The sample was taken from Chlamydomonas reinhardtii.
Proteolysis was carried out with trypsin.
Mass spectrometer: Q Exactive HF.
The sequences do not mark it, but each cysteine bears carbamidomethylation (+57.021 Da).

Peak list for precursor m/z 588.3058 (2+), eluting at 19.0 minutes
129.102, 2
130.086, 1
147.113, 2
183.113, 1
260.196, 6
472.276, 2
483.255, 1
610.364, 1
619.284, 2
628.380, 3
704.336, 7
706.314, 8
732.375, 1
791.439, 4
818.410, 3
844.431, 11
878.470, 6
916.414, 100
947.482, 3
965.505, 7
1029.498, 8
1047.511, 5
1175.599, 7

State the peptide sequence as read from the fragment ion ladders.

Given a precursor m/z of 588.3058 and a charge of 2+, the neutral mass equals 1174.597 Da.

From a start of water plus a proton (19.018), the y ions read from the C-terminal end:
y1 147.113: +128.095 = K
y2 260.196: +113.083 = L/I
y4 472.276: +212.080 = maybe D + P; order not shown
y5 628.380: +156.104 = R
y6 791.439: +163.059 = Y
y7 878.470: +87.031 = S
y8 965.505: +87.035 = S
From the end of the y ladder to the whole peptide (MH+): 210.10 = an unassigned stretch

The b series is read from the N-terminus and starts from a proton (1.007):
b? 704.336: +703.329 = an unassigned stretch
b? 916.414: +212.078 = maybe D + P; order not shown
b? 1029.498: +113.084 = L/I
From the last b ion to the whole peptide (MH+ - H2O): 128.10 = K

Partial sequence: {210.10}SSYR{212.078}LK. L is written for L/I.

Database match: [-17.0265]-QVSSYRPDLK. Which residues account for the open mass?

210.10: [-17.0265]-QV, 210.100 by calculation
212.078: PD, 212.080 by calculation
The whole peptide comes to 1174.598 Da, against 1174.597 measured.

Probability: 0.99
Peaks accounted for: 129.102 (y_1-H2O+); 130.086 (y_1-NH3+); 147.113 (y_1+); 183.113 (a_2+); 260.196 (y_2+); 472.276 (y_4+); 483.255 (y_8++); 610.364 (y_5-H2O+); 628.380 (y_5+); 704.336 (b_6+); 791.439 (y_6+); 878.470 (y_7+); 916.414 (b_8+); 965.505 (y_8+); 1029.498 (b_9+); 1175.599 (prec+)